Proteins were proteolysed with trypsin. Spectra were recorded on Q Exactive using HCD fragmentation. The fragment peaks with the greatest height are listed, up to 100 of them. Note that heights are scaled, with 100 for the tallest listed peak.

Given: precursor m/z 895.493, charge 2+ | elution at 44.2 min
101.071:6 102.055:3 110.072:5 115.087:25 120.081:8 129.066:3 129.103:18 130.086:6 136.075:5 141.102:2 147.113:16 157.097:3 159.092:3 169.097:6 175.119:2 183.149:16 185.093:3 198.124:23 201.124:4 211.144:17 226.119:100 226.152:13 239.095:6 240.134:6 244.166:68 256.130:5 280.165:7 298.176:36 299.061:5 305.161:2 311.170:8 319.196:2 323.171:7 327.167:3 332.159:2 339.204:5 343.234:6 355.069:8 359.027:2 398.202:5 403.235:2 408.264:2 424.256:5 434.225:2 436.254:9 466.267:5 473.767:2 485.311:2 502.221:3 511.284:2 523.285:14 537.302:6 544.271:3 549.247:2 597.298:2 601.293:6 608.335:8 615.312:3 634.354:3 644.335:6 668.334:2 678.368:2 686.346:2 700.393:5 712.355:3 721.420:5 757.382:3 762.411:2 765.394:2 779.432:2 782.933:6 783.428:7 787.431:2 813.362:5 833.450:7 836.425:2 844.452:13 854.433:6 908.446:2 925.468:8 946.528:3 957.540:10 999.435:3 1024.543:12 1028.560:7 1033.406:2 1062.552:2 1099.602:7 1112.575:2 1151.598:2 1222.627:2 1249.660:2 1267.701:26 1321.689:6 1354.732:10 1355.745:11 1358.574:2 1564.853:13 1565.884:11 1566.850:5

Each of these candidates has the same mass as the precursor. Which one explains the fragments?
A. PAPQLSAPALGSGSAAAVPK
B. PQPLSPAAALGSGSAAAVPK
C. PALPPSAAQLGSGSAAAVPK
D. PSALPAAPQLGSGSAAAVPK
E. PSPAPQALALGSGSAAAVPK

Option: B; peptide: PQPLSPAAALGSGSAAAVPK. Tally of matched b and y ions: 13 for A, 22 for B, 12 for C, 15 for D and 13 for E.

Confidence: 99%
Explained peaks:
imm(Q)	101.071
y(1)-H2O	129.103
y(1)-NH3	130.086
internal-PA-CO	141.102
y(1)	147.113
internal-SP-CO	157.097
internal-PA	169.097
internal-PL-CO	183.149
internal-SP	185.093
a(2)	198.124
internal-LS	201.124
internal-PL	211.144
b(2)	226.119
internal-PAA	240.134
y(2)	244.166
internal-SPA	256.130
internal-PLS-H2O	280.165
internal-PLS	298.176
b(3)-H2O	305.161
internal-PAAA	311.170
b(3)	323.171
internal-SPAA	327.167
internal-QPL	339.204
y(3)	343.234
internal-PAAAL	424.256
b(4)	436.254
internal-PLSPA	466.267
y(5)	485.311
b(5)	523.285
internal-PLSPAA	537.302
y(15)++	634.354
y(8)	700.393
b(8)	762.411
y(18)++	782.933
y(18)++ isotope	783.428
y(9)	787.431
b(9)	833.450
y(10)	844.452
b(10)	946.528
y(11)	957.540
y(12)	1028.560
y(13)	1099.602
y(15)	1267.701
y(16)	1354.732
y(16) isotope	1355.745
y(18)	1564.853